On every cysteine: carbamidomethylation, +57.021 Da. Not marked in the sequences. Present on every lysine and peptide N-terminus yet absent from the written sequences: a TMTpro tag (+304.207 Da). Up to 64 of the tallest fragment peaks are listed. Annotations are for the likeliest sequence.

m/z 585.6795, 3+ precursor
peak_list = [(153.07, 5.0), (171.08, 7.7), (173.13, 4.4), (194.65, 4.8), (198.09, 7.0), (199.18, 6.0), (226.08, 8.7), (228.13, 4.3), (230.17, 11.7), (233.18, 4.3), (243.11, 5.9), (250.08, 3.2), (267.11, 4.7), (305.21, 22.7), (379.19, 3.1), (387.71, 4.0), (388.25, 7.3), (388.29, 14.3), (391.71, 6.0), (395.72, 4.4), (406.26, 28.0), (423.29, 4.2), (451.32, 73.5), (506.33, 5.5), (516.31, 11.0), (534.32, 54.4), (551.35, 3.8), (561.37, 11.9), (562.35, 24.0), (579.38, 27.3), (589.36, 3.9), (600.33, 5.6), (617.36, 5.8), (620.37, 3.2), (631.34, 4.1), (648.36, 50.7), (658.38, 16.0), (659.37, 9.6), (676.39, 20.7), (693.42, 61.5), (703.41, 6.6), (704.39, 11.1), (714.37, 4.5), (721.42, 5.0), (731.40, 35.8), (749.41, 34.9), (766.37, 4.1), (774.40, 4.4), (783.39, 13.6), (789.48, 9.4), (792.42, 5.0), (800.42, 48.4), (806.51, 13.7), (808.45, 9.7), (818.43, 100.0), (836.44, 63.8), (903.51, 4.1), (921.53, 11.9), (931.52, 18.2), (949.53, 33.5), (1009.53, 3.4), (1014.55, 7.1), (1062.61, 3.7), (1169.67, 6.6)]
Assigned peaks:
mz,ion
451.32,y1 +K
579.38,y2 +Q
693.42,y3 +N
806.51,y4 +I
406.26,b1 +T
534.32,b2 +Q
648.36,b3 +N
749.41,b4 +T
836.44,b5 +S
949.53,b6 +L
1062.61,b7 +I
561.37,y2-H2O
562.35,y2-NH3
676.39,y3-NH3
789.48,y4-NH3
516.31,b2-H2O
631.34,b3-NH3
731.40,b4-H2O
818.43,b5-H2O
931.52,b6-H2O
506.33,a2
620.37,a3
721.42,a4
808.45,a5
921.53,a6
228.13,int(IN)
243.11,int(QN)
305.21,cleaved tag
Top hit: TQNTSLINQK
Confidence in the match: very strong
PTMs: only the fixed ones
Theoretical neutral mass: 1754.0183 Da
Precursor mass error: -1.0 ppm
Matched intensity: 73%
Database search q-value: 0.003
Measured neutral mass: 1754.017 Da
Specificity: one end was not made by the enzyme

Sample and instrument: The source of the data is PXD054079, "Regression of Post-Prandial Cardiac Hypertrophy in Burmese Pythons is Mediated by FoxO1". The analysed material came from Python bivittatus. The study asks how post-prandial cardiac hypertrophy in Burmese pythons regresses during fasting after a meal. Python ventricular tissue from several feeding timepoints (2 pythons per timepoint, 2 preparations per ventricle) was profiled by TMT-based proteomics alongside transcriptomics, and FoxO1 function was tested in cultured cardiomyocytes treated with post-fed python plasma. Sample details: material: heart ventricle tissue; mixed: pooled feeding timepoints (TMT multiplex). Proteins were digested with trypsin. The instrument was Q Exactive HF-X. Charge deconvolution was applied to those fragments whose charge was readable.